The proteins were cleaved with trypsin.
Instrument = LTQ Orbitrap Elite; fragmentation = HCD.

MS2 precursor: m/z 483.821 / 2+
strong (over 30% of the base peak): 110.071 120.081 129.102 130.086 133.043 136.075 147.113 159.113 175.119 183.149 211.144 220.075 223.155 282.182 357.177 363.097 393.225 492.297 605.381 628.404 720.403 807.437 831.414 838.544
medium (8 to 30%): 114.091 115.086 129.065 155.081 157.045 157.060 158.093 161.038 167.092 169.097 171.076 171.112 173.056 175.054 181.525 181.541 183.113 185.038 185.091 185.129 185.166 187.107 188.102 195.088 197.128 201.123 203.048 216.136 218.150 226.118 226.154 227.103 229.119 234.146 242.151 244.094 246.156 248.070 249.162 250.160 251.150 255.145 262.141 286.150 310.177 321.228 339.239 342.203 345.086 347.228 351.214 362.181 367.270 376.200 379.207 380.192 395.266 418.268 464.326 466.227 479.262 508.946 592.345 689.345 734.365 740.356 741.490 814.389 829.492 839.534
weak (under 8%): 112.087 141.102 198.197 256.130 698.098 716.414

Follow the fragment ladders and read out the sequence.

Precursor neutral mass is 965.627 Da (m/z 483.821, charge state 2+).

Beginning at water plus a proton (19.018), read the y ions from the C-terminus:
y1 147.113: +128.095 = K
y2 234.146: +87.033 = S
y3 347.228: +113.082 = L/I
y4 418.268: +71.040 = A
y6 628.404: +210.136 = a mass that would fit L/I + P
y7 741.490: +113.086 = L/I
y8 838.544: +97.054 = P
Whole peptide (MH+) minus the last y ion: 128.09 = K

b ions in order from the N-terminus, measured from a proton (1.007):
b2 226.154: +225.147 = a mass that would fit K + P
b3 339.239: +113.085 = L/I

Reading, N- to C-terminus: KPL{210.136}ALSK (unresolved stretches are given as masses). Read L as L or I.

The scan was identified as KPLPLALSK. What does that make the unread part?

PL weighs 210.137, for the gap of 210.136.
Whole peptide: calculated 965.627 Da, measured 965.627.

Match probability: 99%
Assignments: 147.113 is y1; 234.146 is y2; 347.228 is y3; 418.268 is y4; 628.404 is y6; 741.490 is y7; 838.544 is y8; 226.154 is b2; 339.239 is b3; 129.102 is y1-H2O; 130.086 is y1-NH3; 216.136 is y2-H2O; 201.123 is y4-NH3(2+); 321.228 is b3-H2O
Further peaks fit a co-eluting peptide: C(+57.02)SDIVFAR (2+, m/z 484.24): 175.119 is y1; 246.156 is y2; 248.070 is b2; 363.097 is b3; 393.225 is y3; 492.297 is y4; 605.381 is y5; 720.403 is y6; 807.437 is y7